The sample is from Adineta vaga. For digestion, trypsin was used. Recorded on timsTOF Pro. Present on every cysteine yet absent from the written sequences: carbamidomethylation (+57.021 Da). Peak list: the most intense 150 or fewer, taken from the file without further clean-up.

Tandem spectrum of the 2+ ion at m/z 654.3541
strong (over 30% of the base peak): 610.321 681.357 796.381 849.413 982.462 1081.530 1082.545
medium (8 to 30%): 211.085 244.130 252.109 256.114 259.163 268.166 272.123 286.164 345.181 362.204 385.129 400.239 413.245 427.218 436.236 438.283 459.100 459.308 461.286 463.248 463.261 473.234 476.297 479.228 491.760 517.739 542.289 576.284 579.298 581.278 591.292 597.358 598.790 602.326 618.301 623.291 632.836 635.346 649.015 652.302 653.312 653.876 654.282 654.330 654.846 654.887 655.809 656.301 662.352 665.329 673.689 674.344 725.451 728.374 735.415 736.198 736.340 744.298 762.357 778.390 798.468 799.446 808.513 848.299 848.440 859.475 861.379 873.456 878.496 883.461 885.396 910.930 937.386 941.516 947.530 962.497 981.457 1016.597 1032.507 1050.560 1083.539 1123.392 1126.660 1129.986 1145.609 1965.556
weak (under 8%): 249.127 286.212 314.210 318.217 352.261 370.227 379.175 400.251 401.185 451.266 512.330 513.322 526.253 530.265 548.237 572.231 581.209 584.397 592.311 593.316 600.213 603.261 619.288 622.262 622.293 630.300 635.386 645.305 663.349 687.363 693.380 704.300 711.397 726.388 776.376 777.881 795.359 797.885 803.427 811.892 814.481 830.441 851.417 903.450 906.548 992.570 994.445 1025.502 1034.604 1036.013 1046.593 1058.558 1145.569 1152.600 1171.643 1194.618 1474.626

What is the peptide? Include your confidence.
{"LIVWDAFTTNK": "near certain, 99%"}

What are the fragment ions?
mz,ion
362.204,y3 +TNK
463.248,y4 +T
610.321,y5 +F
681.357,y6 +A
796.381,y7 +D
982.462,y8 +W
1081.530,y9 +V
1194.618,y10 +I
512.330,b4
244.130,y2-NH3
345.181,y3-NH3
592.311,y5-H2O

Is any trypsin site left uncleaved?
The peptide contains none.